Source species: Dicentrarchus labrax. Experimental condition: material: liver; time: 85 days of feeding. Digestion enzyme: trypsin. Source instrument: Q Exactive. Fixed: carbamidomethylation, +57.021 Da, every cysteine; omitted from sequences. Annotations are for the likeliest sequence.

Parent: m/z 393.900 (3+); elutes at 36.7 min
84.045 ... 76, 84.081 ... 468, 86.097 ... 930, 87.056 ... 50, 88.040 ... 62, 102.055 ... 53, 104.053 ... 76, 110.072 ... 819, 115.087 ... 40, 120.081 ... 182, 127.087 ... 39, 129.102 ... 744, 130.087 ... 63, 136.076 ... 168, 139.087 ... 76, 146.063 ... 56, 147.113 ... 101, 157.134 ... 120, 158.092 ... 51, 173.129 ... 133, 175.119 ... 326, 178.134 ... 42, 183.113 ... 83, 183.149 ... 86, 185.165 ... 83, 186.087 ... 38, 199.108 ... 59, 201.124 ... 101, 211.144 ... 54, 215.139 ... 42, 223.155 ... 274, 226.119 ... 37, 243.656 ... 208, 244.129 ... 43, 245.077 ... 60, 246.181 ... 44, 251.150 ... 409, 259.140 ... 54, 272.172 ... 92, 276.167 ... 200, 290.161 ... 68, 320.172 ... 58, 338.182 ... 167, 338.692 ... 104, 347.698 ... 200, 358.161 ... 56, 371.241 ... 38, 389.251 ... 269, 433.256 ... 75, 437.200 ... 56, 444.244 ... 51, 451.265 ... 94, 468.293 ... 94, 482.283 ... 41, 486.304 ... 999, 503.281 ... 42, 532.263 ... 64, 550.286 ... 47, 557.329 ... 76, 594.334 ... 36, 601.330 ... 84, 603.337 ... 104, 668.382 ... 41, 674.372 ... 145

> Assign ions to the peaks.
y1 175.119
y2 276.167
y3 389.251
y4 486.304
y4++ 243.656
y5 601.330
b2 251.150
b3 338.182
b4 451.265
b6++ 347.698
y1-NH3 158.092
y2-NH3 259.140
y3-H2O 371.241
y4-H2O 468.293
b3-H2O 320.172
b4-H2O 433.256
b6-H2O++ 338.692
a2 223.155
int(LS-CO) 173.129
int(LS-H2O) 183.113
int(PL-CO) 183.149
int(LS) 201.124
int(PL) 211.144
int(LT) 215.139
int(KD) 244.129
int(SLKD) 444.244
imm K-NH3 84.081
imm L/I 86.097
imm D 88.040
imm H 110.072

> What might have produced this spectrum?
HLSLKDPLTR
Conf.: secure, 99%

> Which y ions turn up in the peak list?
y1, y2, y3, y4 and y5.

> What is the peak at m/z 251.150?
The signal at m/z 251.150 is annotated b2: the first 2 residues (HL), charge 1+.